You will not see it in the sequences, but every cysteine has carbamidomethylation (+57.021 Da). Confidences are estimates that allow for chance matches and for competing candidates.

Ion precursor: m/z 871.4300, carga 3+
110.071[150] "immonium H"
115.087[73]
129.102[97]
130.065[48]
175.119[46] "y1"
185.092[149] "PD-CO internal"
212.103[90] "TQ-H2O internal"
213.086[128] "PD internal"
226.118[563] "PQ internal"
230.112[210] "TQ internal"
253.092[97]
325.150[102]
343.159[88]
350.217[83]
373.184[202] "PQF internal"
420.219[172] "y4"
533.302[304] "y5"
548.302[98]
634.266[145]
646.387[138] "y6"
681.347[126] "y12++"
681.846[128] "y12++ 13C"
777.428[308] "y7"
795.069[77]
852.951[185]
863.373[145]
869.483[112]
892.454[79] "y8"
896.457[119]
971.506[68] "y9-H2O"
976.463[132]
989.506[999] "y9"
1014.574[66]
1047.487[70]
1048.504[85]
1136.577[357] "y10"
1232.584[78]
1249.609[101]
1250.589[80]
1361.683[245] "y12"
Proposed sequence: (ac)-HNGWVTQIATTPQFPDMILSASR - 90%
Molecular formula: C116H178N32O35S | Error: -6.6 ppm | Explained intensity: 68% | Bonds covered: 9 of 22 | Organism: Homo sapiens | Order not shown by the fragments: H1-T11, P12-Q13, S20-S22

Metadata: The sample is from Homo sapiens. The peptide ions were fragmented by HCD.